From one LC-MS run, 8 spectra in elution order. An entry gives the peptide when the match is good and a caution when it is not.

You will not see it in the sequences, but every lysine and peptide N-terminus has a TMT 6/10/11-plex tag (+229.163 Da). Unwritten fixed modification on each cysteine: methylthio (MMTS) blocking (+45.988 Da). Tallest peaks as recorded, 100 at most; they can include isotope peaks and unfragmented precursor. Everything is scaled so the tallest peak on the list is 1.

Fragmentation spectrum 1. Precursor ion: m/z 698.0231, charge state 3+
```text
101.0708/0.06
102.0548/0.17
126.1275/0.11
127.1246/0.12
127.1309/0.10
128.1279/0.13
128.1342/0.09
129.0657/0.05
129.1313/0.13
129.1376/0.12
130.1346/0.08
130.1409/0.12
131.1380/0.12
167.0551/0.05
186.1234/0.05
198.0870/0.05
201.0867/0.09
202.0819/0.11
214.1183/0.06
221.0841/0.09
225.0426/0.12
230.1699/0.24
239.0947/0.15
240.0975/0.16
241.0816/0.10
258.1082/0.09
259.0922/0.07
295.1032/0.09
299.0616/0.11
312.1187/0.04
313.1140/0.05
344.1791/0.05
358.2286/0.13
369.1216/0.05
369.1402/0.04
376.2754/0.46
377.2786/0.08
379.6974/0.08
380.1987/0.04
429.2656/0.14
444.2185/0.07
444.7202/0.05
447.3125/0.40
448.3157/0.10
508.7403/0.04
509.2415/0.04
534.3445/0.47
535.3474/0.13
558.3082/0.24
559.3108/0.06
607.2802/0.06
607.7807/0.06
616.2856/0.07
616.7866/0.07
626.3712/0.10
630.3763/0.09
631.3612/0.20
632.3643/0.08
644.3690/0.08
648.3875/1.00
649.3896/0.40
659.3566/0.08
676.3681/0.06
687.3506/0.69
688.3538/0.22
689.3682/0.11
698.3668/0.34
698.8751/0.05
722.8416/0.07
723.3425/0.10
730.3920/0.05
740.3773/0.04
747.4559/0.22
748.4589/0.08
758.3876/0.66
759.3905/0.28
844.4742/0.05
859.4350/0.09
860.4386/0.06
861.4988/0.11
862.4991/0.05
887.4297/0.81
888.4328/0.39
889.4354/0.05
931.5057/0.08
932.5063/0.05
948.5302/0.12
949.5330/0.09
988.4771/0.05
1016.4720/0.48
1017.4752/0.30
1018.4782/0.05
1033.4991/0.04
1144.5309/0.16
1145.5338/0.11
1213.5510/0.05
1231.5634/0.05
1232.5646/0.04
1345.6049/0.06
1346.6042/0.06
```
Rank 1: QAEEAEEQSNVNSAK
Probability: 0.75
Other possibilities: nothing close
Observed mass: 2091.047 Da
Peaks accounted for: y1 376.2754 | y2 447.3125 | y3 534.3445 | y4 648.3875 | y5 747.4559 | y6 861.4988 | y7 948.5302 | b1 358.2286 | b2 429.2656 | b3 558.3082 | b4 687.3506 | b5 758.3876 | b6 887.4297 | b7 1016.4720 | b8 1144.5309 | b9 1231.5634 | b10 1345.6049 | y4-H2O 630.3763 | y4-NH3 631.3612 | y6-NH3 844.4742 | y7-NH3 931.5057 | b5-H2O 740.3773 | b9-H2O 1213.5510 | a4 659.3566 | a5 730.3920 | a6 859.4350 | a7 988.4771 | internal NV-CO 186.1234 | internal AE 201.0867 | internal SN 202.0819 | internal NV 214.1183 | internal EQ-H2O 240.0975 | internal EE-H2O 241.0816 | internal EQ 258.1082 | internal EE 259.0922 | immonium Q 101.0708 | immonium E 102.0548 | intact tag 230.1699 | tag reporter 126.1275 | tag reporter 127.1246 | tag reporter 127.1309 | tag reporter 128.1279 | tag reporter 128.1342 | tag reporter 129.1313 | tag reporter 129.1376 | tag reporter 130.1346 | tag reporter 130.1409 | tag reporter 131.1380 | y1 M+1 377.2786 | y2 M+1 448.3157 | y3 M+1 535.3474 | b3 M+1 559.3108 | y4-NH3 M+1 632.3643 | y4 M+1 649.3896 | b4 M+1 688.3538 | y5 M+1 748.4589 | b5 M+1 759.3905 | a6 M+1 860.4386 | y6 M+1 862.4991 | b6 M+1 888.4328 | b6 M+2 889.4354 | y7-NH3 M+1 932.5063 | y7 M+1 949.5330 | b7 M+1 1017.4752 | b7 M+2 1018.4782 | b8 M+1 1145.5338 | b9 M+1 1232.5646 | b10 M+1 1346.6042

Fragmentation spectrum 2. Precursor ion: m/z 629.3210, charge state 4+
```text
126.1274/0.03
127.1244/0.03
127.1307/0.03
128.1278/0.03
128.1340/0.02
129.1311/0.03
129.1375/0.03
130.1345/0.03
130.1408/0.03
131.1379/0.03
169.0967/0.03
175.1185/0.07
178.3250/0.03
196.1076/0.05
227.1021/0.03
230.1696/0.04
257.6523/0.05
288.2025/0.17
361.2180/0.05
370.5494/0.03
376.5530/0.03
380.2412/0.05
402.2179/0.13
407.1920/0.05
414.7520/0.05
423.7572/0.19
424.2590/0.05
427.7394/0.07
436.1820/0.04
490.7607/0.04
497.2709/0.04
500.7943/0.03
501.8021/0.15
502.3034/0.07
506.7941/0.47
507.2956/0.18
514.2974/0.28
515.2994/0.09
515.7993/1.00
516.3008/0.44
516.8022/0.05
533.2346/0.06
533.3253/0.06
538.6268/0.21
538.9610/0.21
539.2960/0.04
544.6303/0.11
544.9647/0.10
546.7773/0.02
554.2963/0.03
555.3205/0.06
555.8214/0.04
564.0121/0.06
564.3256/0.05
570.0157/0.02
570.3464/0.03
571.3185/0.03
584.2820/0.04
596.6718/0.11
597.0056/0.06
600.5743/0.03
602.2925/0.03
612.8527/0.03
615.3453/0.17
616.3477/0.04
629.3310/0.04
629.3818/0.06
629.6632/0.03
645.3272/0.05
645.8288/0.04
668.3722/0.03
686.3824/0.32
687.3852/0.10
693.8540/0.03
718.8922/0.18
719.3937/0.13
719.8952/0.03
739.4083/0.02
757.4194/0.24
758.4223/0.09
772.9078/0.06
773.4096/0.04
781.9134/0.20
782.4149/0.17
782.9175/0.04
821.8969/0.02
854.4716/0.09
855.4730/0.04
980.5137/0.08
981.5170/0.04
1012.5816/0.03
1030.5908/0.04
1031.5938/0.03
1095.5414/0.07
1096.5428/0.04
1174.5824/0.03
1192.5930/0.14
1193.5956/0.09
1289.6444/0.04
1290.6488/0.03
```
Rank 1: GN(deam)KS(ph)PSPPPDGSPAATPEIR
Probability: 0.90
Other possibilities: nothing close
Monoisotopic mass: 2513.2569 Da
Observed mass: 2513.255 Da
Residues the ladder does not order: G1-N2, S4-S12, P17-E18
Peaks accounted for: y1 175.1185 | y2 288.2025 | y4 514.2974 | y4++ 257.6523 | y5 615.3453 | y6 686.3824 | y7 757.4194 | y8 854.4716 | y8++ 427.7394 | b2 402.2179 | b3++ 380.2412 | y4-NH3 497.2709 | y6-H2O 668.3722 | y7-H2O 739.4083 | y10-H2O 980.5137 | y10-H2O++ 490.7607 | y11-H2O 1095.5414 | y12-H2O 1192.5930 | y13-H2O 1289.6444 | y13-H2O++ 645.3272 | y14-H2O++ 693.8540 | b4-H3PO4++ 414.7520 | b6-H3PO4 1012.5816 | b6-H3PO4++ 506.7941 | b6-H2O++ 546.7773 | b7-H3PO4++ 555.3205 | b12-H3PO4++ 781.9134 | b12-H2O++ 821.8969 | internal PA 169.0967 | internal PE 227.1021 | internal PPPD 407.1920 | intact tag 230.1696 | tag reporter 126.1274 | tag reporter 127.1244 | tag reporter 127.1307 | tag reporter 128.1278 | tag reporter 128.1340 | tag reporter 129.1311 | tag reporter 129.1375 | tag reporter 130.1345 | tag reporter 130.1408 | tag reporter 131.1379 | b6-H3PO4++ M+1 507.2956 | y4 M+1 515.2994 | b7-H3PO4++ M+1 555.8214 | y5 M+1 616.3477 | y13-H2O++ M+1 645.8288 | y6 M+1 687.3852 | y7 M+1 758.4223 | b12-H3PO4++ M+1 782.4149 | b12-H3PO4++ M+2 782.9175 | y8 M+1 855.4730 | y10-H2O M+1 981.5170 | y11-H2O M+1 1096.5428 | y12-H2O M+1 1193.5956 | y13-H2O M+1 1290.6488

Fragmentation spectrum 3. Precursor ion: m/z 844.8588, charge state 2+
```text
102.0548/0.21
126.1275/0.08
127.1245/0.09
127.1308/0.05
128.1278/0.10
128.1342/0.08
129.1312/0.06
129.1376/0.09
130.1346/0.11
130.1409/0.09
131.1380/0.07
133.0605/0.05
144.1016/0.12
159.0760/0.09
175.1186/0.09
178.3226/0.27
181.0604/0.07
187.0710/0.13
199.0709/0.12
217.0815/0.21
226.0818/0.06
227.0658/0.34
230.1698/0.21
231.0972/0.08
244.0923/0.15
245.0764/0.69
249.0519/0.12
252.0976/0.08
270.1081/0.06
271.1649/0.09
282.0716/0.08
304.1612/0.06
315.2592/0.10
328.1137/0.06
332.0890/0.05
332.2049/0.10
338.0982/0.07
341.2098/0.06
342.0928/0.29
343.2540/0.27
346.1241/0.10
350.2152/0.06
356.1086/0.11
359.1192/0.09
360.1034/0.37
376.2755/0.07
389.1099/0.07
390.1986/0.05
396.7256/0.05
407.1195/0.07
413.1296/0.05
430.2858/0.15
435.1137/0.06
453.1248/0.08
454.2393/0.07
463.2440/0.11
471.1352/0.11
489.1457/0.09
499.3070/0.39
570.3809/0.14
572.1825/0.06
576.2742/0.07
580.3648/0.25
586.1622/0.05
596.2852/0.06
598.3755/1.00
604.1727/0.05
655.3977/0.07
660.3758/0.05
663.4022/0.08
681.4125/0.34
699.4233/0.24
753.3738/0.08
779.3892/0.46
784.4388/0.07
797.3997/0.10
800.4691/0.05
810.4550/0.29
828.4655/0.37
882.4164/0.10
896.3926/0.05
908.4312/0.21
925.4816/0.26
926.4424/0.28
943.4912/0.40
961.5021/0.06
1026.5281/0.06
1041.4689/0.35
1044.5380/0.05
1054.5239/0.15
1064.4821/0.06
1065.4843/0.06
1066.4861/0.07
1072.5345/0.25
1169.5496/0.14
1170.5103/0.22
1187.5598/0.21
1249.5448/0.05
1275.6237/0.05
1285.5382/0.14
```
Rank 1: LSS(ph)VTEDEDQDAA
Probability: 0.98
Other possibilities: nothing close
Monoisotopic mass: 1687.7029 Da
Observed mass: 1687.703 Da
Termini: one end was not made by the enzyme
Residues the ladder does not order: S3-T5, Q10-A13
Peaks accounted for: b1 343.2540 | b2 430.2858 | b5 797.3997 | b6 926.4424 | b7 1041.4689 | b8 1170.5103 | b9 1285.5382 | b3-H3PO4 499.3070 | b4-H3PO4 598.3755 | b5-H3PO4 699.4233 | b5-H2O 779.3892 | b6-H3PO4 828.4655 | b6-H2O 908.4312 | b7-H3PO4 943.4912 | b8-H3PO4 1072.5345 | b9-H3PO4 1187.5598 | a1 315.2592 | internal TED-H2O 328.1137 | internal DED-H2O 342.0928 | internal TED 346.1241 | internal DQD 359.1192 | internal DED 360.1034 | internal EDED 489.1457 | immonium E 102.0548 | intact tag 230.1698 | tag reporter 126.1275 | tag reporter 127.1245 | tag reporter 127.1308 | tag reporter 128.1278 | tag reporter 128.1342 | tag reporter 129.1312 | tag reporter 129.1376 | tag reporter 130.1346 | tag reporter 130.1409 | tag reporter 131.1380

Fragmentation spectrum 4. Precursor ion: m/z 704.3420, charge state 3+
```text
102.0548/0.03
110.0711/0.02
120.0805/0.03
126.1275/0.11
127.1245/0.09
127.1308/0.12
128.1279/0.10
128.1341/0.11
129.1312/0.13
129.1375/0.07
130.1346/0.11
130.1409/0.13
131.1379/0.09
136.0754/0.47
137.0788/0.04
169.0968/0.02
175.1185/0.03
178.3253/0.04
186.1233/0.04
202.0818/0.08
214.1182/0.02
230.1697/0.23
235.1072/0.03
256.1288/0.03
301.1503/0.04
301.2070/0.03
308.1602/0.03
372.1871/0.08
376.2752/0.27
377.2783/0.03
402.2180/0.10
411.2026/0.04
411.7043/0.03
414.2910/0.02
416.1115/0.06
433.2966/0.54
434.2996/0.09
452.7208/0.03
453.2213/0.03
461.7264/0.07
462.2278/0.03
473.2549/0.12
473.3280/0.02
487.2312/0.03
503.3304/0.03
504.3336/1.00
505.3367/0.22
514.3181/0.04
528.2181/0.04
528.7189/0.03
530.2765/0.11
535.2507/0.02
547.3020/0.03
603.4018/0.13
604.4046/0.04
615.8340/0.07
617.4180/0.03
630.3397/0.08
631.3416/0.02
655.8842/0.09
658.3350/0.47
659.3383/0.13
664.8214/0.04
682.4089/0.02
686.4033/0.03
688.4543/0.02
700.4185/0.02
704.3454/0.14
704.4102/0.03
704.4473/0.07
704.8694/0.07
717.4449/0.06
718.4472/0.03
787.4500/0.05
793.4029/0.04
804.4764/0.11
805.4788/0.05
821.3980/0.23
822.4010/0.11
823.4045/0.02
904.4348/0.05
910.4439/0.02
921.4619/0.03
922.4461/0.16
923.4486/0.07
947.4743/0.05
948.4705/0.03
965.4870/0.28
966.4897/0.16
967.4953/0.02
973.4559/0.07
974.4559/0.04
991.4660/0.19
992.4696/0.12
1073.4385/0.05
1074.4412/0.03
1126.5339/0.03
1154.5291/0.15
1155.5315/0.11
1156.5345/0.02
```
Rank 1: GDAGQYTCYASNVAGK at M+2
Probability: 0.99
Other possibilities: nothing close
Monoisotopic mass: 2108.0073 Da
Observed mass: 2110.004 Da (M+2 peak)
Residues the ladder does not order: G1-D2, C8-A10
Peaks accounted for: y1 376.2752 | y2 433.2966 | y3 504.3336 | y4 603.4018 | y5 717.4449 | y6 804.4764 | b2 402.2180 | b3 473.2549 | b4 530.2765 | b5 658.3350 | b6 821.3980 | b7 922.4461 | y5-NH3 700.4185 | y6-NH3 787.4500 | b7-H2O 904.4348 | a5 630.3397 | a6 793.4029 | internal NV-CO 186.1233 | internal SN 202.0818 | internal NV 214.1182 | internal YA 235.1072 | internal SNV 301.1503 | internal ASNV 372.1871 | immonium Y 136.0754 | intact tag 230.1697 | tag reporter 126.1275 | tag reporter 127.1245 | tag reporter 127.1308 | tag reporter 128.1279 | tag reporter 128.1341 | tag reporter 129.1312 | tag reporter 129.1375 | tag reporter 130.1346 | tag reporter 130.1409 | tag reporter 131.1379 | immonium Y M+1 137.0788 | y1 M+1 377.2783 | y2 M+1 434.2996 | y3 M+1 505.3367 | y4 M+1 604.4046 | a5 M+1 631.3416 | b5 M+1 659.3383 | y5 M+1 718.4472 | y6 M+1 805.4788 | b6 M+1 822.4010 | b6 M+2 823.4045 | b7 M+1 923.4486

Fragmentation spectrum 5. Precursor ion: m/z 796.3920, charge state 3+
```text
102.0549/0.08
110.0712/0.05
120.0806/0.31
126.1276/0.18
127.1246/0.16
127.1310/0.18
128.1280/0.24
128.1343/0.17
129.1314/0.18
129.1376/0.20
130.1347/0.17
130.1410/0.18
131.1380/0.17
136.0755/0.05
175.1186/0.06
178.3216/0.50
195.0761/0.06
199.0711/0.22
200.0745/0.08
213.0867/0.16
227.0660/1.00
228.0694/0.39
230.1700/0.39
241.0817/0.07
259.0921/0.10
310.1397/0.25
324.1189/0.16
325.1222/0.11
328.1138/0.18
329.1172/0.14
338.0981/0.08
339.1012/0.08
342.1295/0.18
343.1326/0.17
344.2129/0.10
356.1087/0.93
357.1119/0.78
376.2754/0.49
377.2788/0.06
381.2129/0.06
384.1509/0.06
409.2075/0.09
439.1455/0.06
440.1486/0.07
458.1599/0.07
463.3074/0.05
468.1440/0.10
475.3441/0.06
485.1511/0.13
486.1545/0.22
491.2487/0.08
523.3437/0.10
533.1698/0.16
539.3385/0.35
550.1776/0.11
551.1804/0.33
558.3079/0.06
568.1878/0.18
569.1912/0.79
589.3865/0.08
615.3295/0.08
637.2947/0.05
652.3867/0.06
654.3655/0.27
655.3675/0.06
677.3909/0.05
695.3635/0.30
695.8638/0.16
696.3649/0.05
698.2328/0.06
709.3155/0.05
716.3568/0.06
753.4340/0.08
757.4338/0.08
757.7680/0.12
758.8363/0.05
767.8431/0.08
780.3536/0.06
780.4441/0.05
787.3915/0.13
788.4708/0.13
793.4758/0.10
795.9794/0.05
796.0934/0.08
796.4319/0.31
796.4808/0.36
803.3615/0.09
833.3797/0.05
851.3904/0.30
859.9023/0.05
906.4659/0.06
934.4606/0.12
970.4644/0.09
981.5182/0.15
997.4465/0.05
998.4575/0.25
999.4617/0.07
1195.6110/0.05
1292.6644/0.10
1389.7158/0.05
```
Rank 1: NM(ox)W(diox)AAFPPDVGGNVDYK
Probability: 0.90
Other possibilities: nothing close
Monoisotopic mass: 2386.1669 Da
Observed mass: 2386.154 Da
Residues the ladder does not order: D9-V10, G11-N13
Peaks accounted for: y1 376.2754 | y2 539.3385 | y3 654.3655 | y4 753.4340 | y7 981.5182 | y9 1195.6110 | y10 1292.6644 | y11 1389.7158 | y11++ 695.3635 | b1 344.2129 | b2 491.2487 | b3 709.3155 | b4 780.3536 | b5 851.3904 | b6 998.4575 | b4-CH4SO 716.3568 | b5-CH4SO 787.3915 | b5-H2O 833.3797 | b6-CH4SO 934.4606 | a6 970.4644 | internal PPD 310.1397 | internal PPDV 409.2075 | immonium F 120.0806 | immonium Y 136.0755 | intact tag 230.1700 | tag reporter 126.1276 | tag reporter 127.1246 | tag reporter 127.1310 | tag reporter 128.1280 | tag reporter 128.1343 | tag reporter 129.1314 | tag reporter 129.1376 | tag reporter 130.1347 | tag reporter 130.1410 | tag reporter 131.1380 | y1 M+1 377.2788 | y3 M+1 655.3675 | y11++ M+1 695.8638 | y11++ M+2 696.3649 | b6 M+1 999.4617

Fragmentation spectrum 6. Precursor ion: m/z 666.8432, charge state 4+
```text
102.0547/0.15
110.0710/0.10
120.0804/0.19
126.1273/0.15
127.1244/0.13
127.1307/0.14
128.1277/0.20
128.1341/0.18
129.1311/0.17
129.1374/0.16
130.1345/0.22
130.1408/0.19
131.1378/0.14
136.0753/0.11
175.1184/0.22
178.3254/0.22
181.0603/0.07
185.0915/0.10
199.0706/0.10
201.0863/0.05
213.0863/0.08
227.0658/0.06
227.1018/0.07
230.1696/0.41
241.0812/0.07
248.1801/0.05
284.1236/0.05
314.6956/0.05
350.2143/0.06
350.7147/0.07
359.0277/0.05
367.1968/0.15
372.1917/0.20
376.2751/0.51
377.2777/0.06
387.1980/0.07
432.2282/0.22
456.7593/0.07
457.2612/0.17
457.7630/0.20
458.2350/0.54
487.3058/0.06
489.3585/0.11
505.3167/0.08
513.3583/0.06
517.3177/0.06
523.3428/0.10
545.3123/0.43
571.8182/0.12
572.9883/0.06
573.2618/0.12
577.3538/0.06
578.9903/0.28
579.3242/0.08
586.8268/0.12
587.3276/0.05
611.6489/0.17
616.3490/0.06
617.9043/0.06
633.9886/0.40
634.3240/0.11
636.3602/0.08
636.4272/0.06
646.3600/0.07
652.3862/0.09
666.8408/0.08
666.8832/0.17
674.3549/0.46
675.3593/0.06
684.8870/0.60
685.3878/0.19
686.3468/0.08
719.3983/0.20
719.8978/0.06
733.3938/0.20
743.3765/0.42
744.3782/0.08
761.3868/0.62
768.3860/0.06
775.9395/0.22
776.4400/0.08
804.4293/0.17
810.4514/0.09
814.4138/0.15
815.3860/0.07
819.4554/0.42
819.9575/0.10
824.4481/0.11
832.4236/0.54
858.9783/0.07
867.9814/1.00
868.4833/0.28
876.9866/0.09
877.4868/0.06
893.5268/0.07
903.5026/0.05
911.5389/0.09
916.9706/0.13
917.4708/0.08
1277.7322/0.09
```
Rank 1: DSLESAPSLS(ph)PVKELN(deam)APDR
Probability: 0.90
Other possibilities: nothing close
Monoisotopic mass: 2663.3461 Da
Observed mass: 2663.344 Da
Residues the ladder does not order: D1-S2, P7-L9, P18-D19
Peaks accounted for: y1 175.1184 | y3 387.1980 | y4 458.2350 | y5 573.2618 | y6 686.3468 | y7 815.3860 | y8++ 586.8268 | y9++ 636.3602 | y10++ 684.8870 | y11++ 768.3860 | y14++ 916.9706 | y14+++ 611.6489 | b2 432.2282 | b3 545.3123 | b4 674.3549 | b5 761.3868 | b6 832.4236 | y11-H3PO4++ 719.3983 | y12-H3PO4++ 775.9395 | y13-H3PO4++ 819.4554 | y14-H3PO4++ 867.9814 | y15-H3PO4++ 903.5026 | b5-H2O 743.3765 | b6-H2O 814.4138 | a3 517.3177 | a4 646.3600 | a5 733.3938 | a6 804.4293 | precursor++++ 666.8408 | internal PS 185.0915 | internal PD 213.0863 | internal N(deam)AP 284.1236 | internal KE 487.3058 | internal PVKELN(deam) 911.5389 | immonium E 102.0547 | intact tag 230.1696 | tag reporter 126.1273 | tag reporter 127.1244 | tag reporter 127.1307 | tag reporter 128.1277 | tag reporter 128.1341 | tag reporter 129.1311 | tag reporter 129.1374 | tag reporter 130.1345 | tag reporter 130.1408 | tag reporter 131.1378 | y8++ M+1 587.3276 | b4 M+1 675.3593 | y10++ M+1 685.3878 | y11-H3PO4++ M+1 719.8978 | b5-H2O M+1 744.3782 | y12-H3PO4++ M+1 776.4400 | y13-H3PO4++ M+1 819.9575 | y14-H3PO4++ M+1 868.4833 | y14++ M+1 917.4708

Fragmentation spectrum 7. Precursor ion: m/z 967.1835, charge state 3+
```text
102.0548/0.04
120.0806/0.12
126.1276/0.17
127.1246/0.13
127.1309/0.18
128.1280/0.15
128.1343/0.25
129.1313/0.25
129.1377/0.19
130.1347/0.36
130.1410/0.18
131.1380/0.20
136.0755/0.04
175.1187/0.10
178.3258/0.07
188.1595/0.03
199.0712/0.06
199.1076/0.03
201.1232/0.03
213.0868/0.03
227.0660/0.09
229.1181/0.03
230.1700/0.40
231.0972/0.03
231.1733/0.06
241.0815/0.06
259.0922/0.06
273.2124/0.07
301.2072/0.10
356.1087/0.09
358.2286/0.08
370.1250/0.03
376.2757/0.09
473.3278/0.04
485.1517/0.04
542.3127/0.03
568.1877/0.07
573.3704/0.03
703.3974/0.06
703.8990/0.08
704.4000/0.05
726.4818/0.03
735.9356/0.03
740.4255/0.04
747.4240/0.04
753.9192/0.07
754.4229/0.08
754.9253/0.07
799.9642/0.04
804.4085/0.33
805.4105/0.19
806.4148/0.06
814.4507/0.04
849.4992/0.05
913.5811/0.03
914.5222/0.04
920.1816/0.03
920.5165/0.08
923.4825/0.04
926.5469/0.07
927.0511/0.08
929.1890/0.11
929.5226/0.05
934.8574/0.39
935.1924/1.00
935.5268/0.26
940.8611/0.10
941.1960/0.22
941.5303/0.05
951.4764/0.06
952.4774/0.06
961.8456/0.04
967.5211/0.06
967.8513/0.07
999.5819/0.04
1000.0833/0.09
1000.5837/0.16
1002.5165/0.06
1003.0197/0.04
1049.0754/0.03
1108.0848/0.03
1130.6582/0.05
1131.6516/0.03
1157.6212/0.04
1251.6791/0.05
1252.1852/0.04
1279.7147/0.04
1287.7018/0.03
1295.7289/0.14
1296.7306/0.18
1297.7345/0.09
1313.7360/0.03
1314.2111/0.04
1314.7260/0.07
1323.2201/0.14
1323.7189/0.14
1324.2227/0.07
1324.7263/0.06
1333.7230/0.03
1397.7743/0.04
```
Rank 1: AGPSFDFPKTPS(ph)SQ(deam)NLLTLLAR
Probability: 0.80
Other possibilities: AGPSFDFPKTPS(ph)SQN(deam)LLTLLAR, probability 0.10
Observed mass: 2898.529 Da
Peaks accounted for (best match): y1 175.1187 | y5 573.3704 | y8 913.5811 | b1 301.2072 | b2 358.2286 | b4 542.3127 | b6 804.4085 | b7 951.4764 | b9++ 703.3974 | b10++ 753.9192 | y12-H3PO4 1295.7289 | y16-H3PO4++ 999.5819 | a1 273.2124 | a7 923.4825 | immonium F 120.0806 | intact tag 230.1700 | tag reporter 126.1276 | tag reporter 127.1246 | tag reporter 127.1309 | tag reporter 128.1280 | tag reporter 128.1343 | tag reporter 129.1313 | tag reporter 129.1377 | tag reporter 130.1347 | tag reporter 130.1410 | tag reporter 131.1380 | intact tag M+1 231.1733 | b9++ M+1 703.8990 | b9++ M+2 704.4000 | b10++ M+1 754.4229 | b10++ M+2 754.9253 | b6 M+1 805.4105 | b6 M+2 806.4148 | b7 M+1 952.4774 | y16-H3PO4++ M+1 1000.0833 | y16-H3PO4++ M+2 1000.5837 | y12-H3PO4 M+1 1296.7306 | y12-H3PO4 M+2 1297.7345

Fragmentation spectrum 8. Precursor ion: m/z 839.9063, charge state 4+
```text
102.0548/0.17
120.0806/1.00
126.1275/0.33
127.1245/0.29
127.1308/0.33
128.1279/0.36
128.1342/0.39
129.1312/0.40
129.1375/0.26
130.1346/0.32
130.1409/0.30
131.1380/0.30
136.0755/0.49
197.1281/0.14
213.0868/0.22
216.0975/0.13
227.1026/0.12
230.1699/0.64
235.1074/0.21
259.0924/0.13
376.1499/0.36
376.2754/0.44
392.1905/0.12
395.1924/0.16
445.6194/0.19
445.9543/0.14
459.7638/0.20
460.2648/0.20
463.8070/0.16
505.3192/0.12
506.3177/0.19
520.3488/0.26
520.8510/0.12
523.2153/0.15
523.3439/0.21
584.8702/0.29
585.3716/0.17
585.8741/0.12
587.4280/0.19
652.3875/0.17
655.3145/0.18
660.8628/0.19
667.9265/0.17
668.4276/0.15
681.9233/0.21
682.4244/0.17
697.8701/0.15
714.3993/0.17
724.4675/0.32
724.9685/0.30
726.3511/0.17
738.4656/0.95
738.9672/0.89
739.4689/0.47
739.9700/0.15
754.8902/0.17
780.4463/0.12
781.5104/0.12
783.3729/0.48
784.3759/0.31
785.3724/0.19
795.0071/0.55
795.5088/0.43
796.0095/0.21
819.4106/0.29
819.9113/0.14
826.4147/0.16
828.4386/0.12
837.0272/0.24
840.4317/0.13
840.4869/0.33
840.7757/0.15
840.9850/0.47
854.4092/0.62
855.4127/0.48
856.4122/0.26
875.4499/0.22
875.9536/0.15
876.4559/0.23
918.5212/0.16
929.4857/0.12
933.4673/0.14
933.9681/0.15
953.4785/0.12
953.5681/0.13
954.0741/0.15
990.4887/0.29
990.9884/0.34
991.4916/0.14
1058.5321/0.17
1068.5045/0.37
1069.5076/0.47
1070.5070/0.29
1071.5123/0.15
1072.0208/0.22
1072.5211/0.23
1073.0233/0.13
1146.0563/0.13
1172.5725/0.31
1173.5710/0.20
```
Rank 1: YLCAGAVDFYNNLEN(deam)FNVDKEAGER
Probability: 0.30
Other possibilities: YLCAGAVDFYNN(deam)LENFNVDKEAGER, probability 0.25; YLCAGAVDFYN(deam)NLENFNVDKEAGER, probability 0.15; YLCAGAVDFYNNLENFN(deam)VDKEAGER, probability 0.15
Observed mass: 3355.596 Da
Peaks accounted for (best match): y6 918.5212 | y6++ 459.7638 | b2 506.3177 | b3 655.3145 | b4 726.3511 | b5 783.3729 | b6 854.4092 | b7 953.4785 | b8 1068.5045 | a6 826.4147 | immonium E 102.0548 | immonium F 120.0806 | immonium Y 136.0755 | intact tag 230.1699 | tag reporter 126.1275 | tag reporter 127.1245 | tag reporter 127.1308 | tag reporter 128.1279 | tag reporter 128.1342 | tag reporter 129.1312 | tag reporter 129.1375 | tag reporter 130.1346 | tag reporter 130.1409 | tag reporter 131.1380 | y6++ M+1 460.2648 | b5 M+1 784.3759 | b5 M+2 785.3724 | b6 M+1 855.4127 | b6 M+2 856.4122 | b8 M+1 1069.5076 | b8 M+2 1070.5070 | b8 M+3 1071.5123

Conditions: Biological source: Mus musculus. Conditions of this sample: strain: C57BL/6J; material: quadriceps muscle; extract: TiO2 phosphopeptide enrichment (acetyl-lysine flow-through); sex: female; mixed groups: young, aged, aged + Corylin, pooled reference. Digestion was done with trypsin. What were the spectra measured on? Orbitrap Fusion Lumos.